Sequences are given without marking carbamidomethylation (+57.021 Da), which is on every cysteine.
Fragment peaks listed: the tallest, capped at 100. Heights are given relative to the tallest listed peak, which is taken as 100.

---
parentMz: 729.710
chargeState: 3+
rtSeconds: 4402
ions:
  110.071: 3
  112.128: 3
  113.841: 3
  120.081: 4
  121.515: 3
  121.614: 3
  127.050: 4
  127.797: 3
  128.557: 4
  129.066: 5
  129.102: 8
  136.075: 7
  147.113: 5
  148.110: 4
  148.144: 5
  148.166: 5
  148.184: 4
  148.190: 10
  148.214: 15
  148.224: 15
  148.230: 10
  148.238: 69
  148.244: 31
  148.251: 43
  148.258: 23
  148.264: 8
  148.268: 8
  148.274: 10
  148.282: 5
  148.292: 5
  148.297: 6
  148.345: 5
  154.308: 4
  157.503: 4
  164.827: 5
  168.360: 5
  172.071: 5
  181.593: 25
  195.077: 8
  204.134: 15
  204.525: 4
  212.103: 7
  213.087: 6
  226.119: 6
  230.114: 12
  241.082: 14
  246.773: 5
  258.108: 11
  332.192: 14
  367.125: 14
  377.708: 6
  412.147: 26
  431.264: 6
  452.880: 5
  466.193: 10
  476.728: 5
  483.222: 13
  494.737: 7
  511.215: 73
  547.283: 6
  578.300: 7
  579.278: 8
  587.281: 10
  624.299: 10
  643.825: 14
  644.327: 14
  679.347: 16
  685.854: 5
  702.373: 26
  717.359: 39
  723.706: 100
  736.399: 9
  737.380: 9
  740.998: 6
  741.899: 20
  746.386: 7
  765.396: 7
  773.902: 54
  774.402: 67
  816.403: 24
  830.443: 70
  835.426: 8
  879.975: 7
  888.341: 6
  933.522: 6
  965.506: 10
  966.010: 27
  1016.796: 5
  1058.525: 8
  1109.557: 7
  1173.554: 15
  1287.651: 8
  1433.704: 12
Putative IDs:
  QEGNVILFIDELHTM[+15.9949]VGAGK (prob. 0.99)
Modifications: oxidation on M15
Elemental formula: C96H155N25O31S
Explained intensity: 57%
Backbone bonds with an ion: 15 of 19
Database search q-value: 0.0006
Fragment ions:
147.113	y1 +K
204.134	y2 +G
332.192	y4 +GA
431.264	y5 +V
578.300	y6 +M[+15.9949]
679.347	y7 +T
816.403	y8 +H
1058.525	y10 +EL
1173.554	y11 +D
587.281	y11^2+
643.825	y12^2+ +I
1433.704	y13 +F
717.359	y13^2+
773.902	y14^2+ +L
830.443	y15^2+ +I
879.975	y16^2+ +V
965.506	y18^2+ +GN
258.108	b2 +QE
129.102	y1-18
1109.557	y11-64
741.899	y14-64^2+
765.396	y14-17^2+
241.082	b2-17
412.147	b4-17
511.215	b5-17
624.299	b6-17
736.399	b7-18
737.380	b7-17
746.386	b13-17^2+
230.114	a2
723.706	precursor-18^3+
129.066	int GA
172.071	int GN
110.071	imm. H
120.081	imm. F
644.327	y12^2+ iso1
774.402	y14^2+ iso1

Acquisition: Proteolytic enzyme: trypsin. The peptides were measured on Orbitrap Eclipse.